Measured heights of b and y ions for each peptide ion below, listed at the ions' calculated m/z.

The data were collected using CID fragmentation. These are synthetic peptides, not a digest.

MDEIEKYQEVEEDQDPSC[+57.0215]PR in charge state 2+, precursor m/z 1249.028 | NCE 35
mz 616.287 intens 100 (y5); mz 1881.770 intens 47 (b15); mz 1125.995 intens 24 (y18^2); mz 859.373 intens 21 (y7); mz 1232.485 intens 16 (y10);
mz 1638.684 intens 16 (b13); mz 1751.718 intens 16 (y14); mz 1103.442 intens 15 (y9); mz 1331.553 intens 14 (y11); mz 974.400 intens 12 (y8);
mz 1460.596 intens 10 (y12); mz 909.402 intens 9 (b7); mz 1588.654 intens 9 (y13); mz 1166.503 intens 7 (b9); mz 1394.614 intens 7 (b11);
mz 941.388 intens 6 (b15^2); mz 1037.461 intens 6 (b8); mz 1523.657 intens 6 (b12); mz 618.244 intens 5 (b5); mz 940.410 intens 5 (y15^2);
mz 1004.931 intens 5 (y16^2); mz 1061.473 intens 5 (y17^2); mz 1265.572 intens 5 (b10); mz 731.314 intens 3 (y6); mz 1766.743 intens 3 (b14);
mz 746.339 intens 2 (b6); mz 1879.813 intens 2 (y15); mz 432.202 intens 1 (y3); mz 489.201 intens 1 (b4); mz 519.234 intens 1 (y4)

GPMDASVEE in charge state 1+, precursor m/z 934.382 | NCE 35
mz 658.286 intens 100 (b7); mz 787.329 intens 69 (b8); mz 401.149 intens 33 (b4); mz 472.186 intens 32 (b5); mz 559.218 intens 21 (b6);
mz 649.268 intens 9 (y6); mz 534.241 intens 8 (y5); mz 463.203 intens 3 (y4); mz 780.308 intens 3 (y7); mz 286.122 intens 2 (b3);
mz 376.171 intens 2 (y3); mz 877.361 intens 1 (y8)

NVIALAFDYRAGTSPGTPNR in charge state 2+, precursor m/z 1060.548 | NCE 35
mz 638.823 intens 100 (y12^2); mz 1276.639 intens 40 (y12); mz 957.475 intens 21 (y10); mz 641.337 intens 19 (y6); mz 886.438 intens 11 (y9);
mz 1479.759 intens 10 (b14); mz 617.833 intens 8 (b11^2); mz 1163.621 intens 8 (b10); mz 582.361 intens 7 (b6); mz 728.369 intens 7 (y7);
mz 844.456 intens 6 (b8); mz 897.450 intens 6 (y17^2); mz 1734.881 intens 6 (b17); mz 386.215 intens 5 (y3); mz 398.240 intens 5 (b4);
mz 729.429 intens 5 (b7); mz 511.324 intens 4 (b5); mz 696.337 intens 4 (y13^2); mz 953.992 intens 4 (y18^2); mz 1234.658 intens 4 (b11);
mz 1392.727 intens 4 (b13); mz 327.203 intens 3 (b3); mz 805.390 intens 3 (y15^2); mz 829.416 intens 3 (y8); mz 1945.977 intens 3 (b19);
mz 769.871 intens 2 (y14^2); mz 1007.520 intens 2 (b9); mz 1291.679 intens 2 (b12); mz 487.262 intens 1 (y4); mz 544.284 intens 1 (y5);
mz 557.292 intens 1 (y11^2); mz 861.932 intens 1 (y16^2); mz 1003.526 intens 1 (y19^2); mz 1391.666 intens 1 (y13); mz 1538.735 intens 1 (y14);
mz 1576.812 intens 1 (b15); mz 1633.833 intens 1 (b16)

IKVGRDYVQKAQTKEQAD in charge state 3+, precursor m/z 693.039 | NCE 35
mz 918.466 intens 100 (y16^2); mz 629.867 intens 61 (b11^2); mz 890.421 intens 58 (y8); mz 808.468 intens 42 (b14^2); mz 594.348 intens 35 (b10^2);
mz 669.404 intens 33 (b6); mz 937.018 intens 31 (b16^2); mz 931.536 intens 27 (b8); mz 1059.595 intens 27 (b9); mz 744.420 intens 24 (b13^2);
mz 819.384 intens 23 (y7); mz 868.932 intens 20 (y15^2); mz 530.301 intens 19 (b9^2); mz 872.989 intens 18 (b15^2); mz 1018.516 intens 16 (y9);
mz 590.278 intens 14 (y5); mz 704.857 intens 14 (y12^2); mz 466.272 intens 11 (b8^2); mz 509.762 intens 9 (y9^2); mz 832.468 intens 8 (b7);
mz 242.186 intens 7 (b2); mz 972.537 intens 6 (b17^2); mz 982.513 intens 6 (y17^2); mz 341.255 intens 5 (b3); mz 573.791 intens 5 (y10^2);
mz 1187.690 intens 5 (b10); mz 554.377 intens 4 (b5); mz 623.325 intens 4 (y11^2); mz 410.196 intens 3 (y7^2); mz 416.737 intens 3 (b7^2);
mz 445.714 intens 3 (y8^2); mz 462.183 intens 3 (y4); mz 1146.575 intens 3 (y10); mz 205.082 intens 2 (y2); mz 333.140 intens 2 (y3);
mz 762.370 intens 2 (y13^2); mz 335.206 intens 1 (b6^2); mz 346.167 intens 1 (y6^2); mz 1258.727 intens 1 (b11)

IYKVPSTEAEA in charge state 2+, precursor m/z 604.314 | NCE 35
mz 559.790 intens 100 (b10^2); mz 704.310 intens 67 (y7); mz 504.318 intens 54 (b4); mz 803.378 intens 48 (y8); mz 931.473 intens 46 (y9);
mz 405.250 intens 15 (b3); mz 989.530 intens 15 (b9); mz 277.155 intens 12 (b2); mz 918.493 intens 12 (b8); mz 495.269 intens 8 (b9^2);
mz 547.772 intens 8 (y10^2); mz 789.451 intens 5 (b7); mz 1094.536 intens 5 (y10); mz 419.177 intens 4 (y4); mz 290.135 intens 3 (y3);
mz 520.225 intens 3 (y5); mz 688.403 intens 3 (b6); mz 219.098 intens 2 (y2); mz 459.750 intens 2 (b8^2)

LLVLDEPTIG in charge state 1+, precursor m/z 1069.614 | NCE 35
mz 994.582 intens 100 (b9); mz 683.397 intens 21 (b6); mz 881.498 intens 19 (b8); mz 387.224 intens 5 (y4); mz 843.446 intens 5 (y8);
mz 744.377 intens 3 (y7); mz 780.450 intens 3 (b7); mz 516.266 intens 2 (y5); mz 554.355 intens 2 (b5); mz 439.328 intens 1 (b4);
mz 956.530 intens 1 (y9)

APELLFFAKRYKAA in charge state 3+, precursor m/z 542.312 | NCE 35
mz 728.919 intens 100 (y12^2); mz 664.398 intens 52 (y11^2); mz 777.446 intens 43 (y13^2); mz 607.856 intens 39 (y10^2); mz 608.352 intens 30 (y5);
mz 524.308 intens 22 (b5); mz 551.314 intens 17 (y9^2); mz 732.922 intens 13 (b12^2); mz 411.224 intens 9 (b4); mz 477.780 intens 9 (y8^2);
mz 768.440 intens 9 (b13^2); mz 169.097 intens 4 (b2); mz 298.140 intens 4 (b3); mz 404.245 intens 4 (y7^2)

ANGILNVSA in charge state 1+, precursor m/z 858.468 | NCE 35
mz 682.388 intens 100 (b7); mz 769.420 intens 39 (b8); mz 503.282 intens 11 (y5); mz 583.320 intens 11 (b6); mz 673.388 intens 8 (y7);
mz 469.277 intens 7 (b5); mz 356.193 intens 3 (b4); mz 390.198 intens 3 (y4); mz 616.366 intens 3 (y6); mz 787.431 intens 3 (y8)

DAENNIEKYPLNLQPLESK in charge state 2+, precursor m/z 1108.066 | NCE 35
mz 1138.647 intens 100 (y10); mz 1077.485 intens 70 (b9); mz 1301.710 intens 60 (y11); mz 573.324 intens 53 (y5); mz 1642.807 intens 48 (b14);
mz 1050.552 intens 34 (y18^2); mz 1429.805 intens 27 (y12); mz 1558.848 intens 27 (y13); mz 950.512 intens 15 (y16^2); mz 928.510 intens 11 (y8);
mz 657.284 intens 10 (b6); mz 1041.594 intens 10 (y9); mz 1514.749 intens 10 (b13); mz 1287.622 intens 8 (b11); mz 1981.987 intens 8 (b17);
mz 814.467 intens 7 (y7); mz 1015.034 intens 7 (y17^2); mz 786.326 intens 6 (b7); mz 914.421 intens 5 (b8); mz 1401.664 intens 5 (b12);
mz 1671.932 intens 5 (y14); mz 701.383 intens 4 (y6); mz 1035.013 intens 4 (b18^2); mz 544.200 intens 3 (b5); mz 893.491 intens 3 (y15^2);
mz 1852.944 intens 3 (b16); mz 363.187 intens 2 (y3); mz 991.497 intens 2 (b17^2); mz 1174.537 intens 2 (b10); mz 1785.974 intens 2 (y15);
mz 476.271 intens 1 (y4); mz 539.246 intens 1 (b9^2); mz 587.772 intens 1 (b10^2); mz 715.406 intens 1 (y12^2); mz 926.976 intens 1 (b16^2)

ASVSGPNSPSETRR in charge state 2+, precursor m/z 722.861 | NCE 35
mz 594.292 intens 100 (y11^2); mz 700.326 intens 99 (b8); mz 432.268 intens 95 (y3); mz 522.265 intens 86 (y9^2); mz 1270.602 intens 79 (b13);
mz 550.776 intens 51 (y10^2); mz 832.427 intens 48 (y7); mz 643.826 intens 41 (y12^2); mz 1013.453 intens 33 (b11); mz 745.395 intens 29 (y6);
mz 687.342 intens 27 (y13^2); mz 1043.523 intens 19 (y9); mz 613.294 intens 15 (b7); mz 499.251 intens 12 (b6); mz 797.379 intens 12 (b9);
mz 258.145 intens 10 (b3); mz 635.805 intens 10 (b13^2); mz 416.717 intens 8 (y7^2); mz 648.342 intens 8 (y5); mz 1187.576 intens 8 (y11);
mz 345.177 intens 5 (b4); mz 561.310 intens 5 (y4); mz 884.411 intens 5 (b10); mz 1100.544 intens 5 (y10); mz 402.198 intens 4 (b5);
mz 331.220 intens 3 (y2)